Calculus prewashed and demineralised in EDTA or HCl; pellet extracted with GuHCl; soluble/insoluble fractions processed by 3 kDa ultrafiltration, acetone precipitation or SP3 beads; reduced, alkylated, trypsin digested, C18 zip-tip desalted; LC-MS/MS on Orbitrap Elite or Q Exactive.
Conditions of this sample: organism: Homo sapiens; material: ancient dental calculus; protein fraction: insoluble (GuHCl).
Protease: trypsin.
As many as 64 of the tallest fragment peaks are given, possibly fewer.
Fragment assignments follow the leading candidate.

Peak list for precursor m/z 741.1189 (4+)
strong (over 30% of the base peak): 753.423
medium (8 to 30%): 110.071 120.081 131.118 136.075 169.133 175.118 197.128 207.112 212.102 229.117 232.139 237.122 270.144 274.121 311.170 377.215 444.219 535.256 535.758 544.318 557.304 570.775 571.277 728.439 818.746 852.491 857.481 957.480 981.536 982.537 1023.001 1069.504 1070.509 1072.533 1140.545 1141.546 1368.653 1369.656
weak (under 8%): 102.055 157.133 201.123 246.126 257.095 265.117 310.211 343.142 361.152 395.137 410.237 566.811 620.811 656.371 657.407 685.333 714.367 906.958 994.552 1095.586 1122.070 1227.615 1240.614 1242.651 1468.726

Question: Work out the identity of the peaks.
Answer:
- 102.055: immonium E
- 110.071: immonium H
- 120.081: immonium F
- 175.118: y1
- 246.126: a2
- 274.121: b2
- 311.170: internal PNV
- 343.142: b3-H2O
- 361.152: b3
- 395.137: internal C[Carbamidomethyl]SF
- 410.237: internal PNVV
- 544.318: y5
- 657.407: y6
- 728.439: y7
- 818.746: y22+++
- 857.481: y8
- 906.958: y16++
- 957.480: y17++
- 1023.001: y18++
- 1072.533: y19++
- 1095.586: y10
- 1122.070: y20++
- 1227.615: y22++
- 1242.651: y11

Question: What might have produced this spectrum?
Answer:
1. LC[Carbamidomethyl]SFPNVVMTSHQAFFTHEALGQIAR (prob. 99%)